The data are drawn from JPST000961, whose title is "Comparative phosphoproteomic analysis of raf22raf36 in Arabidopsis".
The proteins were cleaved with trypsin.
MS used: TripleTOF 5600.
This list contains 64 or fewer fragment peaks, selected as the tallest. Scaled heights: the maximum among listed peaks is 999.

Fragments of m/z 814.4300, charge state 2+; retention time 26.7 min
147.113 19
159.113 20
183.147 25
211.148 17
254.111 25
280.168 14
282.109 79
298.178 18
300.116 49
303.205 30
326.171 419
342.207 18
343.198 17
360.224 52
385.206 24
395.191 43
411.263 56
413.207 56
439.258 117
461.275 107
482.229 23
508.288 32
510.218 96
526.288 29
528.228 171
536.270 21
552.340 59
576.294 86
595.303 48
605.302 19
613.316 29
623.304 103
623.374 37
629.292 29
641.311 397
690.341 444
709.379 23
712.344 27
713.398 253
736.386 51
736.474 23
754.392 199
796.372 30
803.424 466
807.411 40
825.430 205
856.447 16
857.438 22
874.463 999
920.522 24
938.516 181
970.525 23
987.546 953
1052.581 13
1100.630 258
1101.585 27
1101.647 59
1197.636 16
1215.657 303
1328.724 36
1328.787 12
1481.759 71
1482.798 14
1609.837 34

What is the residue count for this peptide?
Number of residues: 16.

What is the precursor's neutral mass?
1626.845 Da, from (m/z − 1.00728) × 2.

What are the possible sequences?
DSPLDIIAINDTGGVK 99%

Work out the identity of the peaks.
874.463 -> y9+, 987.546 -> y10+, 803.424 -> y8+, 690.341 -> y7+, 326.171 -> internal PLD, 641.311 -> b6+, 1215.657 -> y12+, 1100.630 -> y11+, 713.398 -> y14++, 825.430 -> b8+, 754.392 -> b7+, 938.516 -> b9+, 528.228 -> b5+, 439.258 -> internal PLDI, 461.275 -> y5+, 623.304 -> b6-H2O+, 510.218 -> b5-H2O+, 576.294 -> y6+, 282.109 -> b3-H2O+, 1481.759 -> b15+, 552.340 -> internal PLDII, 413.207 -> b4+, 360.224 -> y4+, 736.386 -> b7-H2O+, 300.116 -> b3+, 395.191 -> b4-H2O+, 807.411 -> b8-H2O+, 623.374 -> internal PLDIIA, 1328.724 -> y13+, 303.205 -> y3+, 613.316 -> a6+, 385.206 -> a4+, 920.522 -> b9-H2O+, 970.525 -> y10-NH3+, 857.438 -> y9-NH3+, 147.113 -> y1+, 298.178 -> internal SPL, 343.198 -> y4-NH3+, 856.447 -> y9-H2O+, 1197.636 -> y12-H2O+, 280.168 -> internal SPL-H2O, 1052.581 -> b10+

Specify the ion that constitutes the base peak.
The peak at m/z 874.463 belongs to y9+, i.e. the last 9 residues (AINDTGGVK), charge 1+.

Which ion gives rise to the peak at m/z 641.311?
What appears at m/z 641.311 is b6+, namely the first 6 residues (DSPLDI), charge 1+.

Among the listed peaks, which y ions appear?
y1, y3, y4, y5, y6, y7, y8, y9, y10, y11, y12, y13 and y14.

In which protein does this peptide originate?
Glyceraldehyde-3-phosphate dehydrogenase GAPA1, chloroplastic (GAPA1, P25856), residues 85 to 100 (not unique: other genes encoding it, 1).